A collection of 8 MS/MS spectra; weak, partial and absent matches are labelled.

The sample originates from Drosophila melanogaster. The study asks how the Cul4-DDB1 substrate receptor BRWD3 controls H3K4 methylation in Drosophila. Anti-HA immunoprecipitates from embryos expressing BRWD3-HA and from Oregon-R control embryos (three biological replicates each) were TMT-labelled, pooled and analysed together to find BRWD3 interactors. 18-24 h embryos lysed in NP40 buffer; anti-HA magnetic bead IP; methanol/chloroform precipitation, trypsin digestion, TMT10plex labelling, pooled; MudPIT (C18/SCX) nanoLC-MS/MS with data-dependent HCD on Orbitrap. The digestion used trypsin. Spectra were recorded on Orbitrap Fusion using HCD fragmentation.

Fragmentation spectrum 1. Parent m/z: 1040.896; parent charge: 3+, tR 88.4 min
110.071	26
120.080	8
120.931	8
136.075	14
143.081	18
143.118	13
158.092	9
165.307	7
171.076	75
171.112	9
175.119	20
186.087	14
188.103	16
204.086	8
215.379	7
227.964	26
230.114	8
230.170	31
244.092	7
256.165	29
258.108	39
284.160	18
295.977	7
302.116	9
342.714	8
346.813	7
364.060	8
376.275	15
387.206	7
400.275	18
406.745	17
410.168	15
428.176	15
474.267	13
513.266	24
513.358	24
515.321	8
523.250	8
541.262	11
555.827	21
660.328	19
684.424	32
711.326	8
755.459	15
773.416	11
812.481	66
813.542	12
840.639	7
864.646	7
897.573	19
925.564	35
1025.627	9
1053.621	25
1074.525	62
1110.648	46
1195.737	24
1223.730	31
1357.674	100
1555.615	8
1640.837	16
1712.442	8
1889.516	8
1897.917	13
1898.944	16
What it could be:
1) (tmt)-GLLGNAGLQGLP(ox)GSP(ox)GIP(ox)GLP(ox)GMIGEIGER (0.25)
2) (tmt)-GLLGNAGLQGLP(ox)GSP(ox)GIP(ox)GLPGM(ox)IGEIGER (0.15)
Observed mass: 3119.666 Da
Peak annotations, assuming the first: 175.12 (y(1) +R), 474.27 (y(4) +IGE), 660.33 (y(6) +GE), 773.42 (y(7) +I), 387.21 (y(7)++), 1074.53 (y(10) +P(ox)GM), 1357.67 (y(13) +P(ox)GL), 1640.84 (y(16) +P(ox)GI), 1897.92 (y(19) +P(ox)GS), 400.28 (b(2) +(tmt)-GL), 513.36 (b(3) +L), 684.42 (b(5) +GN), 755.46 (b(6) +A), 812.48 (b(7) +G), 925.56 (b(8) +L), 1053.62 (b(9) +Q), 1110.65 (b(10) +G), 1223.73 (b(11) +L), 158.09 (y(1)-NH3), 897.57 (a(8)), 1025.63 (a(9)), 1195.74 (a(11)), 143.08 (internal-P(ox)G-CO), 143.12 (internal-LG-CO), 171.08 (internal-P(ox)G), 171.11 (internal-LG), 186.09 (internal-NA), 258.11 (internal-P(ox)GS), 284.16 (internal-GLP(ox)), 302.12 (internal-P(ox)GM), 428.18 (internal-P(ox)GSP(ox)G), 541.26 (internal-P(ox)GSP(ox)GI), 230.17 (intact tag)

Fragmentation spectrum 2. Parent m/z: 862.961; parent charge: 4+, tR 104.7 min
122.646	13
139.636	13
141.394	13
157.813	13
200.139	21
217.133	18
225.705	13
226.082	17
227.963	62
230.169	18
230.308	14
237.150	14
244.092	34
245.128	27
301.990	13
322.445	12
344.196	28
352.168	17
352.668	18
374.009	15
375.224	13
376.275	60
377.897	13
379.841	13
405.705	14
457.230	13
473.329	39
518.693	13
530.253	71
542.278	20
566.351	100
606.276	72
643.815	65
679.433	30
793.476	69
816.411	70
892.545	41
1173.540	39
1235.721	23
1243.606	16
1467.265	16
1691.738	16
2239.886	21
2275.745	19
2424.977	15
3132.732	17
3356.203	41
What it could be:
1) (tmt)-NM(ox)DPLNENIVSLLQGSQDPFVVNIW(kyn)K(tmt) (0.40)
Observed mass: 3447.815 Da
Peak annotations: 376.28 (y(1) +K(tmt)), 566.35 (y(2) +W(kyn)), 679.43 (y(3) +I), 793.48 (y(4) +N), 892.55 (y(5) +V), 606.28 (b(3) +(tmt)-NM(ox)D), 816.41 (b(5) +PL), 1173.54 (b(8) +NEN), 542.28 (b(3)-CH4SO), 344.20 (internal-PFV), 230.17 (intact tag)

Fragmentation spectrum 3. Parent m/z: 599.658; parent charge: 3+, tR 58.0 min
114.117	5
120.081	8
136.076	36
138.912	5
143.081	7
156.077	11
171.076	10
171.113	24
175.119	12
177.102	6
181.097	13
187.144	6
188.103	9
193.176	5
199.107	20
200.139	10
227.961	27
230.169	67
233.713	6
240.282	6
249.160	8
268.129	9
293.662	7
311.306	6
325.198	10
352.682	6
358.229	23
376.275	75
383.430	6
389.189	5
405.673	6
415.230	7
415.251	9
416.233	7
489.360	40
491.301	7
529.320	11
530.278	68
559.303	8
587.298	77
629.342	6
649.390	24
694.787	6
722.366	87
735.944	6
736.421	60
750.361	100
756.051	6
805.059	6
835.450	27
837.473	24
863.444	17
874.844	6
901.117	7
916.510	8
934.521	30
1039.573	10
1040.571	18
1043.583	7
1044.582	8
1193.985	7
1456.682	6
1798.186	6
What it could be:
1) (tmt)-QGN(deam)GYIPTSC(cam)LK(tmt) (0.98)
Elemental formula: C73[13C]8H131N17[15N]2O24S; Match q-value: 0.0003; Organism: Drosophila melanogaster; Observed mass: 1795.952 Da; Order taken from the database: none
Peak annotations: 376.28 (y(1) +K(tmt)), 489.36 (y(2) +L), 649.39 (y(3) +C(cam)), 325.20 (y(3)++), 736.42 (y(4) +S), 837.47 (y(5) +T), 934.52 (y(6) +P), 358.23 (b(1) +(tmt)-Q), 415.25 (b(2) +G), 530.28 (b(3) +N(deam)), 587.30 (b(4) +G), 750.36 (b(5) +Y), 863.44 (b(6) +I), 916.51 (y(6)-H2O), 559.30 (a(4)), 722.37 (a(5)), 835.45 (a(6)), 171.11 (internal-PT-CO), 181.10 (internal-PT-H2O), 199.11 (internal-PT), 136.08 (imm(Y)), 230.17 (intact tag)

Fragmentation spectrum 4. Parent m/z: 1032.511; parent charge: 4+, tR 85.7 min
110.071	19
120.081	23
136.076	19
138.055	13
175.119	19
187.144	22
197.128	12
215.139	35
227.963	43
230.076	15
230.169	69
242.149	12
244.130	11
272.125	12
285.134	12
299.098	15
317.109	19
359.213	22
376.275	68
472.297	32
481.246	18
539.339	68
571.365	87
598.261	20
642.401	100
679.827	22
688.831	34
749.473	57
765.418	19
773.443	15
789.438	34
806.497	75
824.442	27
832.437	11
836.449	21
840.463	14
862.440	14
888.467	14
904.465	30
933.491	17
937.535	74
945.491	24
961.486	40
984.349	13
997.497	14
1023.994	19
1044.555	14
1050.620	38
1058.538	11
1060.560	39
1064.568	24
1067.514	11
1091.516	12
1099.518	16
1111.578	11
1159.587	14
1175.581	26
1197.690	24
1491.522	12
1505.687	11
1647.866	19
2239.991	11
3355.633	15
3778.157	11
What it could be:
1) (tmt)-ELVAM(ox)DGVDNSEITLIDSN(deam)GC(cam)PTDHFIMGPIYK(tmt) (0.50)
2) (tmt)-ELVAM(ox)DGVDNSEITLIDSNGC(cam)PTDHFIMGPIYK(tmt) at M+1 (0.35)
Organism: Drosophila melanogaster; Observed mass: 4126.015 Da
Peak annotations, assuming the first: 376.28 (y(1) +K(tmt)), 539.34 (y(2) +Y), 749.47 (y(4) +PI), 806.50 (y(5) +G), 937.54 (y(6) +M), 1050.62 (y(7) +I), 1197.69 (y(8) +F), 1647.87 (y(12)), 824.44 (y(12)++), 1091.52 (y(17)++), 359.21 (b(1) +(tmt)-E), 472.30 (b(2) +L), 571.37 (b(3) +V), 642.40 (b(4) +A), 789.44 (b(5) +M(ox)), 904.47 (b(6) +D), 961.49 (b(7) +G), 1060.56 (b(8) +V), 1175.58 (b(9) +D), 1505.69 (b(12) +NSE), 840.46 (b(6)-CH4SO), 1111.58 (b(9)-CH4SO), 933.49 (a(7)), 187.14 (internal-IT-CO), 197.13 (internal-IT-H2O), 215.14 (internal-IT), 230.08 (internal-DN), 272.13 (internal-DGV), 285.13 (internal-HF), 299.10 (internal-DNS-H2O), 317.11 (internal-DNS), 598.26 (internal-PTDHF), 110.07 (imm(H)), 120.08 (imm(F)), 136.08 (imm(Y)), 230.17 (intact tag)

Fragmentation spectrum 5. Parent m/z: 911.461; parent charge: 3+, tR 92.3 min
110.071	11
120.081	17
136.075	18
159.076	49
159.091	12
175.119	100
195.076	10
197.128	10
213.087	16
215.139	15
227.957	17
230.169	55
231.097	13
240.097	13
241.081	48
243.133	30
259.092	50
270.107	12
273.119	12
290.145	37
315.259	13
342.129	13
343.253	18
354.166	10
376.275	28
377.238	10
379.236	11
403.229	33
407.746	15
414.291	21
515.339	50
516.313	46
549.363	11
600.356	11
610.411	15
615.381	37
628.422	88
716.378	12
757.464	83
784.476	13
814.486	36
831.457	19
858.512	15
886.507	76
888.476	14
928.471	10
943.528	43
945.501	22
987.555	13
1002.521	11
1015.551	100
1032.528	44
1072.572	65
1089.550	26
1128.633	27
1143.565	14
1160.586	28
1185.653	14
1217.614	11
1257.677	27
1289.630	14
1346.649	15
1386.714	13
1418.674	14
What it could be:
1) (tmt)-IATLEEELEEE(cam)QSNSEVLLDR (0.40)
2) (tmt)-IATLE(cam)EELEEEQSNSEVLLDR (0.10)
3) (tmt)-IATLEEE(cam)LEEEQSNSEVLLDR (0.05)
4) (tmt)-IATLEEELE(cam)EEQSNSEVLLDR (0.05)
Observed mass: 2731.361 Da
Peak annotations, assuming the first: 175.12 (y(1) +R), 290.15 (y(2) +D), 403.23 (y(3) +L), 516.31 (y(4) +L), 615.38 (y(5) +V), 831.46 (y(7) +SE), 945.50 (y(8) +N), 1032.53 (y(9) +S), 1160.59 (y(10) +Q), 1346.65 (y(11) +E(cam)), 343.25 (b(1) +(tmt)-I), 414.29 (b(2) +A), 515.34 (b(3) +T), 628.42 (b(4) +L), 757.46 (b(5) +E), 886.51 (b(6) +E), 1015.55 (b(7) +E), 1128.63 (b(8) +L), 1257.68 (b(9) +E), 1386.71 (b(10) +E), 273.12 (y(2)-NH3), 928.47 (y(8)-NH3), 1143.57 (y(10)-NH3), 610.41 (b(4)-H2O), 315.26 (a(1)), 858.51 (a(6)), 987.56 (a(7)), 197.13 (internal-TL-H2O), 215.14 (internal-TL), 231.10 (internal-EE-CO), 241.08 (internal-EE-H2O), 243.13 (internal-LE), 259.09 (internal-EE), 230.17 (intact tag)

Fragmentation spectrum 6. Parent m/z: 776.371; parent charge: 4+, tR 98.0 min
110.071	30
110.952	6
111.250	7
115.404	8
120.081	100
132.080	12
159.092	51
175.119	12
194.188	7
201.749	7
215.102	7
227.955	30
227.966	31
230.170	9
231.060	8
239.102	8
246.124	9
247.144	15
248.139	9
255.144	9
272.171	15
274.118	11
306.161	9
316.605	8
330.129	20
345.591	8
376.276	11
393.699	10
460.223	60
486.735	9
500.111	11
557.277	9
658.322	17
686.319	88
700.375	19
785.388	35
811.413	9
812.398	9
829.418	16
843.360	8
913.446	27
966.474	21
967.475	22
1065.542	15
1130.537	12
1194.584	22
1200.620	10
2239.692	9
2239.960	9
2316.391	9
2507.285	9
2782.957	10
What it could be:
1) (tmt)-DDPEVQFSWFVDDVEVHT(fo)AQTQPR (0.90)
Elemental formula: C135[13C]4H201N34[15N]O46; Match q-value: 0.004; Observed mass: 3101.455 Da; Order taken from the database: D1-D2, F7-V14, A19-Q22
Peak annotations: 175.12 (y(1) +R), 272.17 (y(2) +P), 700.38 (y(6)), 829.42 (y(7) +T(fo)), 966.47 (y(8) +H), 1065.54 (y(9) +V), 1194.58 (y(10) +E), 460.22 (b(2) +(tmt)-DD), 557.28 (b(3) +P), 686.32 (b(4) +E), 785.39 (b(5) +V), 913.45 (b(6) +Q), 255.14 (y(2)-NH3), 811.41 (y(7)-H2O), 658.32 (a(4)), 215.10 (internal-VD), 231.06 (internal-DD), 246.12 (internal-SW-CO), 247.14 (internal-FV), 274.12 (internal-SW), 330.13 (internal-VDD), 110.07 (imm(H)), 120.08 (imm(F)), 159.09 (imm(W)), 230.17 (intact tag), 967.48 (y(8) isotope)

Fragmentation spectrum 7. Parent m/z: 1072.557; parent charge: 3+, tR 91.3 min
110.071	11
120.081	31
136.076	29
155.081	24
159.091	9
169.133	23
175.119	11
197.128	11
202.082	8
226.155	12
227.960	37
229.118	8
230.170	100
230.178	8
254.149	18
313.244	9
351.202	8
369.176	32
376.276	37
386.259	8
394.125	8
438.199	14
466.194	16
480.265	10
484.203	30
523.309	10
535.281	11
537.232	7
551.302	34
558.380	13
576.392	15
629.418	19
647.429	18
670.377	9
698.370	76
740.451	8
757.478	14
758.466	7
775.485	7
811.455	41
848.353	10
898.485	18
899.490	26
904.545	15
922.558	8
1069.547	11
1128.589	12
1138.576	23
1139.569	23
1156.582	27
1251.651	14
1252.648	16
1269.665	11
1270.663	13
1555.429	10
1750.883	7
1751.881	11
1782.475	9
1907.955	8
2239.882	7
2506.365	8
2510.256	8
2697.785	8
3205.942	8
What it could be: no peptide assigned
Observed mass: 3214.649 Da

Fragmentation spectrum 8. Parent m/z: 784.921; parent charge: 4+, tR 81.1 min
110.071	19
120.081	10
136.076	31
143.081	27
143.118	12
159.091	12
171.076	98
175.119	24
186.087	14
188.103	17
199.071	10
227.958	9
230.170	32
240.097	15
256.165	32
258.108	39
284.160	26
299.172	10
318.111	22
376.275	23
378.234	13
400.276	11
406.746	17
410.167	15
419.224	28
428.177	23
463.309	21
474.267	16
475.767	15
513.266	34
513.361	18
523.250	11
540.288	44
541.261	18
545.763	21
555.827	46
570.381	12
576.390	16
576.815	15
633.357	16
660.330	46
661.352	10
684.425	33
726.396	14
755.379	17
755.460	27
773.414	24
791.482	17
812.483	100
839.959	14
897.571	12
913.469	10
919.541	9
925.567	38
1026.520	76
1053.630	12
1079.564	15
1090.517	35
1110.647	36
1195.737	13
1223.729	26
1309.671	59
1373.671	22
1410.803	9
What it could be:
1) (tmt)-GLLGNAGLQGLP(ox)GSP(ox)GIP(ox)GLP(ox)GM(ox)IGEIGER (0.70)
Observed mass: 3135.655 Da
Peak annotations: 175.12 (y(1) +R), 474.27 (y(4) +IGE), 660.33 (y(6) +GE), 773.41 (y(7) +I), 1090.52 (y(10) +P(ox)GM(ox)), 545.76 (y(10)++), 1373.67 (y(13) +P(ox)GL), 400.28 (b(2) +(tmt)-GL), 513.36 (b(3) +L), 570.38 (b(4) +G), 684.43 (b(5) +N), 755.46 (b(6) +A), 812.48 (b(7) +G), 925.57 (b(8) +L), 1053.63 (b(9) +Q), 1110.65 (b(10) +G), 1223.73 (b(11) +L), 913.47 (y(9)-CH4SO), 1026.52 (y(10)-CH4SO), 1309.67 (y(13)-CH4SO), 897.57 (a(8)), 1195.74 (a(11)), 240.10 (internal-P(ox)GS-H2O), 258.11 (internal-P(ox)GS), 284.16 (internal-GLP(ox)), 299.17 (internal-GLQ), 318.11 (internal-P(ox)GM(ox)), 428.18 (internal-P(ox)GSP(ox)G), 541.26 (internal-P(ox)GSP(ox)GI), 230.17 (intact tag)